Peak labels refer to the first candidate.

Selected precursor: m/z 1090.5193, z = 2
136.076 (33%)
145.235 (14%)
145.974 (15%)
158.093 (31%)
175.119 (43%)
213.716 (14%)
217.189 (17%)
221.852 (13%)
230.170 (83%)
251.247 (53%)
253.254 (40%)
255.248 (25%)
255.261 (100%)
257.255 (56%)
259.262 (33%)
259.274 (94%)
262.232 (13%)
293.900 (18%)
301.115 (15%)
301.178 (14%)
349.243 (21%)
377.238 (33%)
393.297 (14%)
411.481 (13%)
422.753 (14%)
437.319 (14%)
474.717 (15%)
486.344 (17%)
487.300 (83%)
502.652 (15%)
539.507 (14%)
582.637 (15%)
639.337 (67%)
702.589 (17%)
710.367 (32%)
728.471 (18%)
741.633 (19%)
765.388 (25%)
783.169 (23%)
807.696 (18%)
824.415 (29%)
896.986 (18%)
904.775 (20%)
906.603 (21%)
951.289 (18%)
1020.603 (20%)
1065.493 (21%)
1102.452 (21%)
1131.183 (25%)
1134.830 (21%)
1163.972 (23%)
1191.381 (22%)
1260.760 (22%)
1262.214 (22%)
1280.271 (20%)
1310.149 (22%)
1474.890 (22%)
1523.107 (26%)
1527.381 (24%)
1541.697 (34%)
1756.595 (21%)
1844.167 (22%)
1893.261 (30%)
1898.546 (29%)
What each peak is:
imm. Y	136.08
y1-NH3	158.09
y1	175.12
whole tag	230.17
int DAN	301.12
a1	349.24
b1	377.24
y5	487.30
b3	639.34
b4	710.37
y7	765.39
b5	824.42
y10	1065.49
y14	1541.70
Potential peptides:
1. [TMT6plex]-FFDANYQGNEYDAVAAR 99%
Precursor mass error: +3.1 ppm | Matched intensity: 31% | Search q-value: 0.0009 | Protein: Microtubule-associated protein RP/EB family member 1 (MGAL_10B003077, A0A8B6D1I6) | Precursor neutral mass: 2179.024 Da | Residues whose order the peaks leave open: F2-D3, Y6-Q7, G8-E10, Y11-D12, A13-A16

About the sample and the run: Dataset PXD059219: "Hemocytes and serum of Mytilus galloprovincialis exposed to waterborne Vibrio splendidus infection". The sample was taken from Mytilus galloprovincialis. Sample details: run type: fraction series; material: hemocytes; tmt mix: 5 control and 5 Vibrio splendidus infected pools; fraction: high pH fraction 4. Digestion protease: trypsin. Instrument of acquisition: LTQ Orbitrap Elite.